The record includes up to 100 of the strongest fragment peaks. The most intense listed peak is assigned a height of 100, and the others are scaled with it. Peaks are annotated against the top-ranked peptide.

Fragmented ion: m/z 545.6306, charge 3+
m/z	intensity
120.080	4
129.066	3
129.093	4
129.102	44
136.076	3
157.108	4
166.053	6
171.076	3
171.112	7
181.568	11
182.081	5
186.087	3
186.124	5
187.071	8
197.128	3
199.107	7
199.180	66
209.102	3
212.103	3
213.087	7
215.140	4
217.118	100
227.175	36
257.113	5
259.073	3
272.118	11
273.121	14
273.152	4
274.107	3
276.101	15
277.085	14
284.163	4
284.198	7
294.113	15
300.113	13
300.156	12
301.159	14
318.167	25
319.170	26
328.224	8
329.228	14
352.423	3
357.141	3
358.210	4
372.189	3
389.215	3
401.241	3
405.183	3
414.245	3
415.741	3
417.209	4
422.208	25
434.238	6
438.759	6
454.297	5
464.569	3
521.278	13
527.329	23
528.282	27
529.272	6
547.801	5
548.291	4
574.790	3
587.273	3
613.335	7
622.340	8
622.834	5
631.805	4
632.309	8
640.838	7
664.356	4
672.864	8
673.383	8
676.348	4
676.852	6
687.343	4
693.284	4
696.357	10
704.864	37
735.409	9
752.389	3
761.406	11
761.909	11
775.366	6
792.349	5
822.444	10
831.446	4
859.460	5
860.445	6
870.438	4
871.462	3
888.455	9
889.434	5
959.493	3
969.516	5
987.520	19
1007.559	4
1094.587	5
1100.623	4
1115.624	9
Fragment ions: 166.053 y1, 186.087 internal GAG, 199.180 a2, 227.175 b2, 274.107 internal GES, 276.101 y2-H2O, 277.085 y2-NH3, 284.198 b3, 294.113 y2, 358.210 y3-CH4SO, 401.241 internal STIV, 405.183 y3-NH3, 422.208 y3, 521.278 y4, 547.801 y10 2+, 632.309 y12-NH3 2+, 640.838 y12 2+, 672.864 y14-CH4SO 2+, 676.348 y13 2+, 696.357 y14-NH3 2+, 704.864 y14 2+, 735.409 y6, 752.389 y15-H2O 2+, 761.406 y15 2+, 761.909 y15 2+ isotope, 822.444 y7, 1007.559 y9, 1094.587 y10
Best match: LLGAGESGKSTIVKQM[+15.9949] (secure, 99%)
Mods: oxidation on M16 | Calculated mass: 1633.8709 Da | Explained intensity: 36% | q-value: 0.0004 | Stretches of unproven order: G5-E6, G8-K9, T11-I12

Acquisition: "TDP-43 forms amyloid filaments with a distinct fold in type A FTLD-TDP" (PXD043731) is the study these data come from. Species sampled: Homo sapiens. The enzyme used for digestion was chymotrypsin. The mass spectrometer used was Orbitrap Eclipse, with HCD as the fragmentation method.